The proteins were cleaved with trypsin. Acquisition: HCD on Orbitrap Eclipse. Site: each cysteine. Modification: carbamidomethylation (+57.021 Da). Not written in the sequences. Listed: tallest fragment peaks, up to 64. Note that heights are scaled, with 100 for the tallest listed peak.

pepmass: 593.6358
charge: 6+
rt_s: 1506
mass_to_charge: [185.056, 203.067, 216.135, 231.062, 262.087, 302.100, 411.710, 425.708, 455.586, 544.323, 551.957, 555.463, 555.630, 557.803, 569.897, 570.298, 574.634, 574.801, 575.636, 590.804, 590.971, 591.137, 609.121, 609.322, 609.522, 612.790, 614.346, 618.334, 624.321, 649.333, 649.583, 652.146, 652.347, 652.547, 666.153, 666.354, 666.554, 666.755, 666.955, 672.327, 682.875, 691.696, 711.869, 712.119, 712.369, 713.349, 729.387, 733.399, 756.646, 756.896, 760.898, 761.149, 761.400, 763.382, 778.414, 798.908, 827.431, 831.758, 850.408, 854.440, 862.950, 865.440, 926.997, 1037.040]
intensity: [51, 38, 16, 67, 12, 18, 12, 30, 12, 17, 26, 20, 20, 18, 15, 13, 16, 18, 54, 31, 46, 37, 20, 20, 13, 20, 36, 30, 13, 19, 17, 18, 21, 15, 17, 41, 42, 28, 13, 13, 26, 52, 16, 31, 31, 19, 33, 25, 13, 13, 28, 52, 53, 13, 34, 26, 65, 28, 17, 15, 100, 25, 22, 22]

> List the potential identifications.
#1 DDASKPVHLTCFIGYKAGMTHIVREADRPGSK [secure, 99%]

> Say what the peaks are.
862.950 (y16++) | 231.062 (b2) | 827.431 (y15++) | 575.636 (y16+++) | 691.696 (y19+++) | 590.971 (precursor-NH3^6 isotope) | 203.067 (a2) | 591.137 (precursor-NH3^6 2nd isotope) | 614.346 (y11++) | 778.414 (y21+++) | 729.387 (y20+++) | 590.804 (precursor-NH3^6) | 425.708 (b8++) | 618.334 (y17+++) | 831.758 (y22+++) | 682.875 (y12++) | 551.957 (y15+++) | 865.440 (y23+++) | 733.399 (y13++) | 926.997 (y17++) | 1037.040 (y19++) | 612.790 (b11++) | 713.349 (b7) | 557.803 (y10++) | 302.100 (b3) | 544.323 (y5) | 850.408 (b8) | 216.135 (y2-H2O) | 854.440 (y16-NH3++) | 455.586 (y12+++) | 262.087 (int(TC))

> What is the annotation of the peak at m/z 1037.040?
The peak at m/z 1037.040 is y19++: the last 19 residues (GYKAGMTHIVREADRPGSK), charge 2+.